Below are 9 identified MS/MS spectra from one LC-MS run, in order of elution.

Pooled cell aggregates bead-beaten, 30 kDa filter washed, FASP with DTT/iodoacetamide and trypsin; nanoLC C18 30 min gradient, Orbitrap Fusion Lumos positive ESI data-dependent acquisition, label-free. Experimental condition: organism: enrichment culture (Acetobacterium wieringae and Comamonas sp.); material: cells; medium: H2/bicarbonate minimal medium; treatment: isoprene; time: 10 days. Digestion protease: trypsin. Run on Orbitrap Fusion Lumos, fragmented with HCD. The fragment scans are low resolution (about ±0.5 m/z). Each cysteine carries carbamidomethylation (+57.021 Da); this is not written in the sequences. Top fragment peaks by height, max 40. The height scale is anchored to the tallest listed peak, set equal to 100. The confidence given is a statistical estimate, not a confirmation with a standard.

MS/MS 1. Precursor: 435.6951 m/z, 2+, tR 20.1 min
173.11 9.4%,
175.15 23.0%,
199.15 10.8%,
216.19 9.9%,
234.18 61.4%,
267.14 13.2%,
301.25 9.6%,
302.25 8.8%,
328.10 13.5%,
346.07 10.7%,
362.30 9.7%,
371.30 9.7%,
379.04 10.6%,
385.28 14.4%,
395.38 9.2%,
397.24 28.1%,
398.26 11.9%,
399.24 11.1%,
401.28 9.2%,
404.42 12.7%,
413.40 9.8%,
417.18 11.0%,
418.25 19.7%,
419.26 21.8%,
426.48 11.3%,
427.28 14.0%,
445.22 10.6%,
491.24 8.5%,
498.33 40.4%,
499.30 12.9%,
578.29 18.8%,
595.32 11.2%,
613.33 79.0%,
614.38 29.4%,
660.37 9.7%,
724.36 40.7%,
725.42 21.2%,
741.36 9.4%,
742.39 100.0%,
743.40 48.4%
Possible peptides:
1. GAEDTYSK (prob. 99%)
Chemical formula: C36H55N9O16; Share of listed intensity explained: 59%
What each peak is:
742.39 y6
613.33 y5
234.18 y2
743.40 y6+i
724.36 b7
498.33 y4
614.38 y5+i
397.24 y3
725.42 b7+i
499.30 y4+i
595.32 y5-18
216.19 y2-18

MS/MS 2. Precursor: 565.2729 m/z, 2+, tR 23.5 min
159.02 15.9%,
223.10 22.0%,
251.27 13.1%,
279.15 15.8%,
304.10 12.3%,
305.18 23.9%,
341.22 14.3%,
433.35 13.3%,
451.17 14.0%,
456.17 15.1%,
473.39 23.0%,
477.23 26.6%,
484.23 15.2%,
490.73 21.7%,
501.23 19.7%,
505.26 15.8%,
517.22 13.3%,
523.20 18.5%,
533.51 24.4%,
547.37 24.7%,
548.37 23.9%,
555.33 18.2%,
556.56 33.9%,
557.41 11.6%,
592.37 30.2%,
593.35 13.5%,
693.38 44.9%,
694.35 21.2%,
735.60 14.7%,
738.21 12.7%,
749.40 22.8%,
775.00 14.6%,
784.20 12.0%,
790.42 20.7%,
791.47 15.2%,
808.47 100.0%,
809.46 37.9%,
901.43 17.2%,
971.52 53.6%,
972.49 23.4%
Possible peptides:
1. ASYDTSTVSAK (prob. 99%)
Chemical formula: C47H76N12O20; Share of listed intensity explained: 49%
What each peak is:
808.47 y8
971.52 y9
693.38 y7
809.46 y8+i
556.56 precursor-18^2
592.37 y6
305.18 y3
972.49 y9+i
694.35 y7+i
790.42 y8-18
159.02 b2
505.26 y5
593.35 y6+i
304.10 b3-18

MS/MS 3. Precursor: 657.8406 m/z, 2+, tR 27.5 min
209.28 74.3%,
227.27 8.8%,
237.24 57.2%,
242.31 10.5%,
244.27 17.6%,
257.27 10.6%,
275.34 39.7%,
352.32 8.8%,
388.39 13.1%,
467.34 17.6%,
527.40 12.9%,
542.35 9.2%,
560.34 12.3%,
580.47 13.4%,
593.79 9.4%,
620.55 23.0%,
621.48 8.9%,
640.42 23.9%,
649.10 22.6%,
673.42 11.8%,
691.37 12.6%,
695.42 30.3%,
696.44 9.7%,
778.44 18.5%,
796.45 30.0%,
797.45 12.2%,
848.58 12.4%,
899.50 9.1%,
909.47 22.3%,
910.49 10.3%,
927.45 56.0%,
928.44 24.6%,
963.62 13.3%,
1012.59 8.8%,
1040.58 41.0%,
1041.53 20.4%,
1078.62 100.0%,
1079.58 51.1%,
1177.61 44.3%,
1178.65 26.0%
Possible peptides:
1. HVDDLDTMIKK (prob. 99%)
Chemical formula: C56H95N15O19S; Share of listed intensity explained: 87%
What each peak is:
1078.62 y9
209.28 a2
237.24 b2
927.45 b8
1079.58 y9+i
1177.61 y10
1040.58 b9
275.34 y2
695.42 b6
796.45 b7
1178.65 y10+i
928.44 b8+i
620.55 y5
649.10 precursor-18^2
909.47 b8-18
1041.53 b9+i
778.44 b7-18
467.34 b4
580.47 b5
963.62 y8
388.39 y3
848.58 y7
797.45 b7+i
257.27 y2-18
910.49 b8-18+i
696.44 b6+i
899.50 a8
621.48 y5+i
352.32 b3
1012.59 a9

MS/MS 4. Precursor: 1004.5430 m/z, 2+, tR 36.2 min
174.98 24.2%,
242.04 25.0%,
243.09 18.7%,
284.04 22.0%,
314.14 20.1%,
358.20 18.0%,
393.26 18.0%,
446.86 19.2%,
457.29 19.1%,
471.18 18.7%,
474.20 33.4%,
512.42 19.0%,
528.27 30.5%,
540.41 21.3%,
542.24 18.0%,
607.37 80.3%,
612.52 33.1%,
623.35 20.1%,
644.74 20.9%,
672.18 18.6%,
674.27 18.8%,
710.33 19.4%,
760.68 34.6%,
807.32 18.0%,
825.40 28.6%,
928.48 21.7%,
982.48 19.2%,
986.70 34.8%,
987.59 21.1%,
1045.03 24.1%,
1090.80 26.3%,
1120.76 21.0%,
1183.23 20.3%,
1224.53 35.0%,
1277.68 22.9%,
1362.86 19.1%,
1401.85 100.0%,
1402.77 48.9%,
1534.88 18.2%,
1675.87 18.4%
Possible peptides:
1. LQVEHPITEMVTGVDIVK (prob. 90%)
Chemical formula: C89H150N22O28S; Share of listed intensity explained: 38%
What each peak is:
1401.85 y13
607.37 b5
1402.77 y13+i
474.20 y4
825.40 b15^2 or y15-18^2
1090.80 y10
242.04 b2
1277.68 b11
457.29 y4-17
1534.88 b14

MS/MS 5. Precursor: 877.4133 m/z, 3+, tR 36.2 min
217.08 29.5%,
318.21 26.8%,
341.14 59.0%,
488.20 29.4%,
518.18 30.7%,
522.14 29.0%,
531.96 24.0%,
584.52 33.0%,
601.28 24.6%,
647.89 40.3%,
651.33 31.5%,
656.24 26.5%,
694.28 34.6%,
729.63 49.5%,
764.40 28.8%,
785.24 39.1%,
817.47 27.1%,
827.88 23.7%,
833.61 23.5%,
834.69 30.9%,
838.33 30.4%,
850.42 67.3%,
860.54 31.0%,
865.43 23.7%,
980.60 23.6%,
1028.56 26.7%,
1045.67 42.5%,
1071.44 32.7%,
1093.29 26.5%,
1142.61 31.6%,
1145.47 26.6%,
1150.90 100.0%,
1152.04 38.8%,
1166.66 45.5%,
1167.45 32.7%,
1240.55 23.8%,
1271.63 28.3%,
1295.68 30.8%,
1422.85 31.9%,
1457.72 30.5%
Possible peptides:
1. TDNPNEFIIEYKDDATAFNGEVK (prob. 90%)
Chemical formula: C116H172N28O42; Share of listed intensity explained: 36%
What each peak is:
1150.90 y20^2
850.42 y15^2
729.63 y13^2
1166.66 y11
647.89 y12^2
1457.72 y13
217.08 b2
764.40 y7
1145.47 a10
1093.29 y19-18^2
865.43 y8
980.60 y17^2

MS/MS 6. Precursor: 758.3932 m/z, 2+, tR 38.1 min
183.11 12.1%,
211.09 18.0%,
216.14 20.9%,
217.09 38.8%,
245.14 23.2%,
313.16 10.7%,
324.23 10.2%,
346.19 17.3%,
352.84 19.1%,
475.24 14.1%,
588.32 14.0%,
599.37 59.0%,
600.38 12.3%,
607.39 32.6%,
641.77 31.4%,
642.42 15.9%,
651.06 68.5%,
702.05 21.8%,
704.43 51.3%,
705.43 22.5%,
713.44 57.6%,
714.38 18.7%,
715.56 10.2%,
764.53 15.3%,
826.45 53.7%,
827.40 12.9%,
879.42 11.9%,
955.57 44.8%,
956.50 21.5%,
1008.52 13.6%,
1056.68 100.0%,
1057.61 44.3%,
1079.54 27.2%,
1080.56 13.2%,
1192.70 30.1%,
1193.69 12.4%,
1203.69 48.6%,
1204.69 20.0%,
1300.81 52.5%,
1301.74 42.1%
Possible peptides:
1. TNPFTELNPVLDR (prob. 99%)
Chemical formula: C67H106N18O22; Share of listed intensity explained: 59%
What each peak is:
1056.68 y9
651.06 y11^2
599.37 y5
713.44 y6
826.45 y7
1300.81 y11
1203.69 y10
955.57 y8
1057.61 y9+i
1301.74 y11+i
956.50 y8+i
216.14 b2
1204.69 y10+i
714.38 y6+i
827.40 y7+i
600.38 y5+i
313.16 b3

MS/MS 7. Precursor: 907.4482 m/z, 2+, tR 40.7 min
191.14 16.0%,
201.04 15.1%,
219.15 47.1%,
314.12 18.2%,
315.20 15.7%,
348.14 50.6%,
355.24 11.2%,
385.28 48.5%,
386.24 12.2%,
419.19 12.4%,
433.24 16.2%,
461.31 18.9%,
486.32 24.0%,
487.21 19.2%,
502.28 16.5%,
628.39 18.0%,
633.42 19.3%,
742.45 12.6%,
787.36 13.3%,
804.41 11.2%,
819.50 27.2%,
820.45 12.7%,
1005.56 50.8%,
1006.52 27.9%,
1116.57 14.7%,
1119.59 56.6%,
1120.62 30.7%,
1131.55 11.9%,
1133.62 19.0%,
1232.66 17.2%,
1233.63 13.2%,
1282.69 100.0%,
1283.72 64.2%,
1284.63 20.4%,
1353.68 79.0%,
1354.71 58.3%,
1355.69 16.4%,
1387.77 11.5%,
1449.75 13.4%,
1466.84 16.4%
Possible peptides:
1. FAELAYNGEWFTPLR (prob. 99%)
Chemical formula: C87H120N20O23; Share of listed intensity explained: 75%
What each peak is:
1282.69 y10
1353.68 y11
1283.72 y10+i
1354.71 y11+i
1119.59 y9
1005.56 y8
348.14 b3
385.28 y3
219.15 b2
1120.62 y9+i
1006.52 y8+i
819.50 y6
486.32 y4
633.42 y5
461.31 b4
1466.84 y12
433.24 a4
191.14 a2
201.04 b2-18
1449.75 y12-17
820.45 y6+i
386.24 y3+i

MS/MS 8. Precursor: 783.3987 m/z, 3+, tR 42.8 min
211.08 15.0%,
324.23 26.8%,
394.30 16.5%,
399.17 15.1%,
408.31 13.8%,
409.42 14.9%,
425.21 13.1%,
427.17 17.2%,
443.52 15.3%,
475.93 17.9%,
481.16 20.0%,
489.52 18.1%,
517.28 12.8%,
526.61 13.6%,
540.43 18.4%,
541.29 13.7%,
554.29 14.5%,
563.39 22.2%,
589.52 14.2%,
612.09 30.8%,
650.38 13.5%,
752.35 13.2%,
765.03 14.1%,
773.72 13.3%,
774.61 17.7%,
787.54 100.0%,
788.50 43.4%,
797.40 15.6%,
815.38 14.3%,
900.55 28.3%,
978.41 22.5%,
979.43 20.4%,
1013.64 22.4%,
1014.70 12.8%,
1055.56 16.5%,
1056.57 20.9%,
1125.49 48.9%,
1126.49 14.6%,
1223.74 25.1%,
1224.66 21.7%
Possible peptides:
1. ETGHENM[+15.9949]YFPLLIPESLLTK (prob. 90%)
Chemical formula: C107H166N24O33S; Share of listed intensity explained: 59%
What each peak is:
787.54 y7
1125.49 b9
788.50 y7+i
612.09 b10^2
900.55 y8
1223.74 y11
978.41 b8
1013.64 y9
563.39 b9^2
1224.66 y11+i
394.30 y7^2
797.40 b7-18
1126.49 b9+i
554.29 b5
815.38 b7
408.31 b7^2
650.38 b6-18
425.21 b4
1014.70 y9+i

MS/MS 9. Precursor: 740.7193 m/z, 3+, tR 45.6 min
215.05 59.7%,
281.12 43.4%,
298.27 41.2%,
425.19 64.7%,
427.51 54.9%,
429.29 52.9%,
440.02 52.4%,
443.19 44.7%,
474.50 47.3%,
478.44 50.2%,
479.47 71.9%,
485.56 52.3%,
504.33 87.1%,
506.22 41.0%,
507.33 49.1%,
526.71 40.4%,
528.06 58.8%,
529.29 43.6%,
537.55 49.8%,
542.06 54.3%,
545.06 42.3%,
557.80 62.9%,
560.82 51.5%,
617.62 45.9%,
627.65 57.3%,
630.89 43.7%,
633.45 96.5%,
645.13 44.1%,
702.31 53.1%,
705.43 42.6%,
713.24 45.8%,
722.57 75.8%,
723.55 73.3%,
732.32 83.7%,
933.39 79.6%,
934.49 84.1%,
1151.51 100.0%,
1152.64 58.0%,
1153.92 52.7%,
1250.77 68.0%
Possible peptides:
1. IESILDSIVVSMNSVESQAAK (prob. 90%)
Chemical formula: C94H162N24O35S; Share of listed intensity explained: 29%
What each peak is:
1151.51 y11
633.45 y6
504.33 y5
732.32 y7
933.39 y9
1250.77 y12
215.05 a2
1152.64 y11+i
443.19 b4